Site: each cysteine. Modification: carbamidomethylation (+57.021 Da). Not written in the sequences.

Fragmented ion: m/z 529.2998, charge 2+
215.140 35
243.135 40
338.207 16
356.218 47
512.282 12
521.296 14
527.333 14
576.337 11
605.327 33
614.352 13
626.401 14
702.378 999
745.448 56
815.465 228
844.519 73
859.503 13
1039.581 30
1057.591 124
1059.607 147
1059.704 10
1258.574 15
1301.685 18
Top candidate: ELLPTK[hydroxyisobutyryl]DR
Estimated confidence: 0.40
Measured neutral mass: 1056.585 Da
Peak labels: 215.140 is a(2), 243.135 is b(2), 338.207 is b(3)-H2O, 356.218 is b(3), 605.327 is y(4), 702.378 is y(5), 815.465 is y(6), 1057.591 is prec

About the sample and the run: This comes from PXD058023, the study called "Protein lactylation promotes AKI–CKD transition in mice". The material is from Mus musculus. Sample conditions: material: kidney. Digestion enzyme: trypsin. The mass spectrometer used for acquisition was timsTOF Pro. Fragments with a clear isotope pattern were recalculated as singly charged ions.